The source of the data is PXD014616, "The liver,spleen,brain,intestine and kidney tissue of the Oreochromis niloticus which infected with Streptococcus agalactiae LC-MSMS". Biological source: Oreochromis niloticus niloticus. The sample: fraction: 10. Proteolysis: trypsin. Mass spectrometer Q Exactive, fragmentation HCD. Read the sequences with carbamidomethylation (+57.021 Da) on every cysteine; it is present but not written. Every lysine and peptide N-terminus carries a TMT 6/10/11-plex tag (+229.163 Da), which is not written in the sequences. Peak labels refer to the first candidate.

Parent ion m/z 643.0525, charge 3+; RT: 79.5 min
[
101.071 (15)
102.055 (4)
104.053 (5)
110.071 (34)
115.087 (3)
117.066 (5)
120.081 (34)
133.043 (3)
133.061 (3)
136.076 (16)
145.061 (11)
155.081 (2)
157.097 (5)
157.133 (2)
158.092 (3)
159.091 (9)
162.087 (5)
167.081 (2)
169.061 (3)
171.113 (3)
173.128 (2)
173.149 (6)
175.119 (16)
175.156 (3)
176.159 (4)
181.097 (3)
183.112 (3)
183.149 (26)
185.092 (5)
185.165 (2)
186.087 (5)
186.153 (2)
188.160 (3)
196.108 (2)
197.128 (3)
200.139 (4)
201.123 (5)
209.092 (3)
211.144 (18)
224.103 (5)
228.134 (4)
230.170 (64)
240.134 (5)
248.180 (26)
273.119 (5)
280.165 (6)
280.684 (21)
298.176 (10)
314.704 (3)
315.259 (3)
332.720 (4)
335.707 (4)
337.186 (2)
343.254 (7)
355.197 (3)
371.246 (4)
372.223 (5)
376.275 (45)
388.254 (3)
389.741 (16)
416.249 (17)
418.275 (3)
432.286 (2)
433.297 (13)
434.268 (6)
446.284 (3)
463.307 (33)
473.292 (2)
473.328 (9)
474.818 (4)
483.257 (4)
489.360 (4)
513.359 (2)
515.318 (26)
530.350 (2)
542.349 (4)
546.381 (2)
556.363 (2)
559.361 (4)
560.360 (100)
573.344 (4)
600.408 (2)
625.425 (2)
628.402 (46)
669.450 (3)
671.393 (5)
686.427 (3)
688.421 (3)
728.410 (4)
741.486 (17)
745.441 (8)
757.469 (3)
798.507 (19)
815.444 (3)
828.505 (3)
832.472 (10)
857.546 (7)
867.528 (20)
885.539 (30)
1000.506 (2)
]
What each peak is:
376.275: y1
463.307: y2
560.360: y3
280.684: y3++
688.421: y4
745.441: y5
832.472: y6
416.249: b1
515.318: b2
628.402: b3
741.486: b4
798.507: b5
885.539: b6
446.284: y2-NH3
542.349: y3-H2O
671.393: y4-NH3
335.707: y4-H2O++
728.410: y5-NH3
815.444: y6-NH3
867.528: b6-H2O
388.254: a1
600.408: a3
857.546: a6
117.066: GS-CO internal
145.061: GS internal
157.097: SP-CO internal
158.092: GQ-CO internal
167.081: SP-H2O internal
171.113: IG internal
173.128: LS-CO internal
183.112: LS-H2O internal
183.149: PL-CO internal
185.092: SP internal
186.087: GQ internal
201.123: LS internal
211.144: PL internal
273.119: SGQ internal
280.165: SPL-H2O internal
298.176: SPL internal
355.197: IGSP internal
483.257: PLSGQ internal
101.071: Imm-Q
159.091: Imm-W
230.170: whole tag
Shortlist:
#1 WVLIGSPLSGQPSK (prob. 99%)
Error: +0.6 ppm
Cleavages seen: 12 of 13
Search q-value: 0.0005
Protein's organism: Oreochromis niloticus
Precursor neutral mass: 1926.136 Da
Order not fixed by the main ion series: P7-L8